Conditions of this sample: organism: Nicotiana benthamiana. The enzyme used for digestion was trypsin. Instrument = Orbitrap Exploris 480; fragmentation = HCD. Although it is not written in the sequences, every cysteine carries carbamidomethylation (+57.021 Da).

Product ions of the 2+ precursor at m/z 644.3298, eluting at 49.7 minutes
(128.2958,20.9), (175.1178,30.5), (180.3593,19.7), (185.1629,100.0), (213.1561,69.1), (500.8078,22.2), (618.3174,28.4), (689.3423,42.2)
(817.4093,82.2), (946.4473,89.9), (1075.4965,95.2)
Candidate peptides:
1. VLEEGAATNEVR (fairly confident, 90%)
Mods: none | Formula: C53H90N16O21 | Calculated monoisotopic mass: 1286.6466 Da | Bond coverage: 6 of 11 | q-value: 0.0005 | Precursor neutral mass: 1286.645 Da | Residues whose order the peaks leave open: V1-L2, G5-A6, T8-V11
Identified fragments: {"y1 +R": 175.1178, "y5": 618.3174, "y6 +A": 689.3423, "y8 +GA": 817.4093, "y9 +E": 946.4473, "y10 +E": 1075.4965, "b2 +VL": 213.1561, "a2": 185.1629}